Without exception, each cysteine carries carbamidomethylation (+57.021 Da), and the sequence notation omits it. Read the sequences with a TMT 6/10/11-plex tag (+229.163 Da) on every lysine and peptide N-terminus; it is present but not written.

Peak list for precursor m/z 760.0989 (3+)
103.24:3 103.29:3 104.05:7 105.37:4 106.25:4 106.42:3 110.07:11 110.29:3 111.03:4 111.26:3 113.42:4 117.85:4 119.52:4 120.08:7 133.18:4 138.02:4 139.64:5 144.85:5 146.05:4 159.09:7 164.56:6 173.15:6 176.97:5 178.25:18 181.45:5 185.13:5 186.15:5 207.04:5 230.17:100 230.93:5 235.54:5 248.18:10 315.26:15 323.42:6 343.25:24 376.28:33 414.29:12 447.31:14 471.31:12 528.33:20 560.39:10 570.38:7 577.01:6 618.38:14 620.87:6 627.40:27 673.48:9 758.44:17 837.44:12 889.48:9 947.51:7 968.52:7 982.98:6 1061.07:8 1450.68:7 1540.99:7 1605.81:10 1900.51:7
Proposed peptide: LANVMMGPYRQDLLAK
Conf.: 99%
Mods: only the fixed ones
Chemical formula: C96[13C]8H174N24[15N]2O26S2
Calculated mass: 2277.2743 Da
Cleavages seen: 10 of 15
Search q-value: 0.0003
Protein: Vinculin (VCL, P18206)
Residues: 529-544
Species: Homo sapiens
Observed mass: 2277.275 Da
Order not fixed by the main ion series: G7-D12
Fragment assignments: 376.28 = y1+; 447.31 = y2+; 560.39 = y3+; 673.48 = y4+; 968.52 = y15++; 343.25 = b1+; 414.29 = b2+; 528.33 = b3+; 627.40 = b4+; 758.44 = b5+; 889.48 = b6+; 1605.81 = b12+; 315.26 = a1+; 104.05 = imm M; 230.17 = cleaved tag

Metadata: The material is from Homo sapiens. The study measures time-resolved protein secretion of the hepatocyte cell lines HepG2 and HepaRG after acute-phase stimulation with IL1b or IL6, using short serum-free collection windows over several days. It also tests ADAM and matrix metalloprotease inhibitors, such as TAPI-0, for their effect on cell surface shedding. Samples were multiplexed with TMT labels. The proteins underwent trypsin digestion. Which instrument? Q Exactive.